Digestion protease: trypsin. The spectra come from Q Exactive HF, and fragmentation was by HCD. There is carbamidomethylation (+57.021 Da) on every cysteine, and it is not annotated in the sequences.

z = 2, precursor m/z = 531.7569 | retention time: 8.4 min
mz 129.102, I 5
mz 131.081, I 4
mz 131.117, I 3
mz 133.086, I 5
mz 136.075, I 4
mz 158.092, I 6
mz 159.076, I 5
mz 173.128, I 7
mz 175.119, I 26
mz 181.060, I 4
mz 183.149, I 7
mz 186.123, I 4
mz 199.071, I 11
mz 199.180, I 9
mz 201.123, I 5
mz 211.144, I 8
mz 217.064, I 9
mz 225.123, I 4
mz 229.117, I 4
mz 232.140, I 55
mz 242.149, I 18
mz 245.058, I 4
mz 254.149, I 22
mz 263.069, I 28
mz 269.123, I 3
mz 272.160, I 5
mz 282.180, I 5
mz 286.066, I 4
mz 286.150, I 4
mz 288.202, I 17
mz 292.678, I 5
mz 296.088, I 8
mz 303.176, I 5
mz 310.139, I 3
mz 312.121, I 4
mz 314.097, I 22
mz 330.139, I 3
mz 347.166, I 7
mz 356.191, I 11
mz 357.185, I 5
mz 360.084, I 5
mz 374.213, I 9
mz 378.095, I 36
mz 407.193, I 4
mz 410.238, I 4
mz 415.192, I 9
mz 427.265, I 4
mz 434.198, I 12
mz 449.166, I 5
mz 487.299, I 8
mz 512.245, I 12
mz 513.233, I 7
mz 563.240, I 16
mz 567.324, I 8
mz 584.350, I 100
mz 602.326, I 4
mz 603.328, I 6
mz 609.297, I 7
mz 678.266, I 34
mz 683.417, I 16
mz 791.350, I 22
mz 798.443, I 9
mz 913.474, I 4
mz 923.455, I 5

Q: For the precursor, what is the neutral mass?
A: Subtract 1.00728 from the m/z and multiply the result by 2: 1061.499 Da.

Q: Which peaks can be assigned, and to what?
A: y1 +R = 175.119, y2 +G = 232.140, y3 +N[Deamidated] = 347.166, y4 +S = 434.198, y5 +E = 563.240, y6 +D = 678.266, y7 +I = 791.350, b2 +AS = 159.076, b3 +I = 272.160, y1-NH3 = 158.092, y3-NH3 = 330.139, b3-H2O = 254.149, a2 = 131.081

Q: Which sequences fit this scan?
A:
1. ASIIDESN[Deamidated]GR	very strong, 99%